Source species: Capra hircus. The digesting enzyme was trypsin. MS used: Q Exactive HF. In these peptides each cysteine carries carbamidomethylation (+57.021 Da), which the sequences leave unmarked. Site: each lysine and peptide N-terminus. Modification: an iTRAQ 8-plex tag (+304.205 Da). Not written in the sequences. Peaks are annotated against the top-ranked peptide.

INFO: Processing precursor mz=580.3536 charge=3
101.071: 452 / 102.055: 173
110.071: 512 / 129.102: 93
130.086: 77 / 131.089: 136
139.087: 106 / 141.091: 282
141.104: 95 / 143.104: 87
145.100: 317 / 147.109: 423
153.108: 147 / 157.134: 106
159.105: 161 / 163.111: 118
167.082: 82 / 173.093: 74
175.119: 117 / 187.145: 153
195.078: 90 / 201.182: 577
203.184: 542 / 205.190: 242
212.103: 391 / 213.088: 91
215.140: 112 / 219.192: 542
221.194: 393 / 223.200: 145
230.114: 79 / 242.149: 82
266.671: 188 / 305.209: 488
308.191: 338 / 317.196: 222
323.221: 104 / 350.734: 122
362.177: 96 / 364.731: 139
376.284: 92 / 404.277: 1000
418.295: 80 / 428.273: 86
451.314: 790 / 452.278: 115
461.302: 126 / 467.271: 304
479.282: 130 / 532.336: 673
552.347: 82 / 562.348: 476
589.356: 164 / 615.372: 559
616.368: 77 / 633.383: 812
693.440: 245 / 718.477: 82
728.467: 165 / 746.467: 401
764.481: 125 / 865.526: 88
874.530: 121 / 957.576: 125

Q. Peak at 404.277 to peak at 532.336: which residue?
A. Gap 128.059: glutamine (Q), residue mass 128.059.

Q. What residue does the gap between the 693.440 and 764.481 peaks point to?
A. The spacing comes out at 71.041. That corresponds to alanine (A), residue mass 71.037.

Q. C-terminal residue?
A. K, that is, lysine.

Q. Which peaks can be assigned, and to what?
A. 451.31 (y1) | 693.44 (y3) | 764.48 (y4) | 865.53 (y5) | 404.28 (b1) | 532.34 (b2) | 633.38 (b3) | 746.47 (b4) | 874.53 (b5) | 562.35 (y2-H2O) | 615.37 (b3-H2O) | 376.28 (a1) | 101.07 (imm(Q)) | 102.06 (imm(E)) | 305.21 (intact tag)

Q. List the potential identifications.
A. VQTLQTALEK
Estimated probability: 99%
Not ruled out: none

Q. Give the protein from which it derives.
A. Homeobox protein cut-like (CUX1, A0A452DZ00), residues 176 to 185; it is shared, with other genes numbering 5.

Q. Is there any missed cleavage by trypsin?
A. Zero missed sites.